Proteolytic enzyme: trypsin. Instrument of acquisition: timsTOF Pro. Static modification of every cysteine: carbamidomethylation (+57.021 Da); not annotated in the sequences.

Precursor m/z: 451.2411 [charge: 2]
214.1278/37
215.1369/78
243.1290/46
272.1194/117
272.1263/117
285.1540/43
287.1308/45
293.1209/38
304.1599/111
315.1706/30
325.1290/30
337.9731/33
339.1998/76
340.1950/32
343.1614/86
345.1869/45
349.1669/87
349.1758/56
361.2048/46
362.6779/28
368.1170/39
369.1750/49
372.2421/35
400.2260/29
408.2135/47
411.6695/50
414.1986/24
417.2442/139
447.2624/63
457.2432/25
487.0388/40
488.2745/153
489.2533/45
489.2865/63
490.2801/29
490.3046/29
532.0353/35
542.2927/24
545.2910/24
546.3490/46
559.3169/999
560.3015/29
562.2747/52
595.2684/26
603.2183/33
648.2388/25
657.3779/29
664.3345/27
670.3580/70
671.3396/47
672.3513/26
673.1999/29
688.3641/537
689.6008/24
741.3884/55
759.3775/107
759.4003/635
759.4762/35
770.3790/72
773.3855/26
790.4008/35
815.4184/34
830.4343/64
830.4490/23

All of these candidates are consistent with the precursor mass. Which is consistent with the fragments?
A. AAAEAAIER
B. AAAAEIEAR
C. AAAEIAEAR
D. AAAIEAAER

Best fit: A
Matches among the b and y ions: 9 for A, 6 for B, 5 for C and 4 for D.

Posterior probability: 0.99
Interpreted peaks:
287.1308 → y2-NH3
304.1599 → y2
343.1614 → b4
400.2260 → y3-NH3
414.1986 → b5
417.2442 → y3
488.2745 → y4
542.2927 → y5-NH3
559.3169 → y5
670.3580 → y6-H2O
671.3396 → y6-NH3
688.3641 → y6
741.3884 → y7-H2O
759.4003 → y7
830.4343 → y8